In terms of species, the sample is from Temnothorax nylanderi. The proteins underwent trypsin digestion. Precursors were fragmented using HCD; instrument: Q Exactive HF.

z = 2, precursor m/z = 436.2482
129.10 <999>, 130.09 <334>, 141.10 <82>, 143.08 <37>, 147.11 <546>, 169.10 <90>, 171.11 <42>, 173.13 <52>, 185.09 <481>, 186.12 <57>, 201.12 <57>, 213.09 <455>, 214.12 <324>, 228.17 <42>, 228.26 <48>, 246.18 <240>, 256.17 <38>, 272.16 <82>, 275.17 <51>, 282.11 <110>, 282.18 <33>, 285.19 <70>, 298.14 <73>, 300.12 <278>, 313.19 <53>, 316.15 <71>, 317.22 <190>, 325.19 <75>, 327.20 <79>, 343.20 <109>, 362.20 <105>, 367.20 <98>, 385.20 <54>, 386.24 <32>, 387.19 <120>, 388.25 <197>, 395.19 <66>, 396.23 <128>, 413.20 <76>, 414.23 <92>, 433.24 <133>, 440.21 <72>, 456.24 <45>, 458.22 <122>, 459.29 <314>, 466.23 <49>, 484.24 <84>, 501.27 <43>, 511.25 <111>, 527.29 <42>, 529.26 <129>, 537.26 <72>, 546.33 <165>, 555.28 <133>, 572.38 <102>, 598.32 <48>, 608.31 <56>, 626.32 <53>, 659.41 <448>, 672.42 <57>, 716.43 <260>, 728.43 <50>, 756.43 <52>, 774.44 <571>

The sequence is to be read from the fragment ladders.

Precursor m/z = 436.2482, charge = 2+, neutral mass = 870.482 Da.

y series | from C-terminus | start H2O + H+ (19.018):
y1 147.11: +128.09 = K
y2 246.18: +99.07 = V
y3 317.22: +71.04 = A
y4 388.25: +71.03 = A
y5 459.29: +71.04 = A
y6 572.38: +113.09 = L/I
y7 659.41: +87.03 = S
y8 774.44: +115.03 = D
MH+ - last y ion: 97.05 = P

b series from the N-terminal end, starting value H+ (1.007):
b2 213.09: +212.08 = tentatively D + P, order unknown
b3 300.12: +87.03 = S
b4 413.20: +113.08 = L/I
b5 484.24: +71.04 = A
b6 555.28: +71.04 = A
b7 626.32: +71.04 = A
Difference between MH+ less water and the last b ion: 227.16 = tentatively K + V, order unknown

Assigned peptide PDSIAAAVK, theoretical mass 870.481 Da. These steps cannot tell L from I.

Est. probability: 99%
Identified fragments: 147.11 y1, 246.18 y2, 317.22 y3, 388.25 y4, 459.29 y5, 572.38 y6, 659.41 y7, 774.44 y8, 213.09 b2, 300.12 b3, 413.20 b4, 484.24 b5, 555.28 b6, 626.32 b7, 129.10 y1-H2O, 130.09 y1-NH3, 228.17 y2-H2O, 756.43 y8-H2O, 282.11 b3-H2O, 395.19 b4-H2O, 466.23 b5-H2O, 537.26 b6-H2O, 608.31 b7-H2O, 185.09 a2, 456.24 a5, 527.29 a6, 598.32 a7, 143.08 int AA, 171.11 int AV, 173.13 int SI-CO, 201.12 int SI, 214.12 int AAA, 256.17 int IAA, 272.16 int SIA, 298.14 int DSI-H2O, 313.19 int AAAV, 316.15 int DSI, 327.20 int IAAA, 343.20 int SIAA, 387.19 int DSIA